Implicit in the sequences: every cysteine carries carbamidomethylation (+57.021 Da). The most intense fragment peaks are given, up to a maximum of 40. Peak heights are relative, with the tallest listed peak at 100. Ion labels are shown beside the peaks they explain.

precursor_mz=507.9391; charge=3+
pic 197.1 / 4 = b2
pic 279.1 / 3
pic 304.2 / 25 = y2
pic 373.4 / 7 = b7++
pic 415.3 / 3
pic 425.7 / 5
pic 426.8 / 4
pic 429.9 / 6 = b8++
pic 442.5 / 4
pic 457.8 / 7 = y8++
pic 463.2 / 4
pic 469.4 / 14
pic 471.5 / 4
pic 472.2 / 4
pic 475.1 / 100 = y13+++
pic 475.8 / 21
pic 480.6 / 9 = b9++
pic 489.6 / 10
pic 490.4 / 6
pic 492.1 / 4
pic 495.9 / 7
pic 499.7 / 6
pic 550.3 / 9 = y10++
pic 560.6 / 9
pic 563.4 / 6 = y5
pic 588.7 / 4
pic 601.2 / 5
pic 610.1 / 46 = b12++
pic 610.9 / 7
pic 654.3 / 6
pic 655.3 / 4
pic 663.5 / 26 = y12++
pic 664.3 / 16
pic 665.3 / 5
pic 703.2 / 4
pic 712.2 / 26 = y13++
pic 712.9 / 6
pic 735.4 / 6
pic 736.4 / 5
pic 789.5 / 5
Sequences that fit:
1. VPNLAIHLTSGDER, almost certain
Modifications: none; Share of listed intensity explained: 60%; Cleavages seen: 8 of 13; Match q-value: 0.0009; From protein: aspartyl aminopeptidase (ACA1_366690, L8GM39); Position in protein: 64-77; Neutral mass: 1520.795 Da; Residues the ladder does not order: N3-L4, A5-I6, S10-D12, E13-R14

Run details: Sampled organism(s): Acanthamoeba castellanii. Experimental condition: strain: ATCC 30010; material: extracellular vesicles from culture supernatant; medium: PYG medium (proteose peptone yeast extract glucose); extract: exosome-like vesicle protein, trypsin digest, desalted. Proteins were proteolysed with trypsin. Spectra were recorded on LTQ Orbitrap using CID fragmentation. Low-resolution MS/MS; allow 0.5 m/z on fragment masses.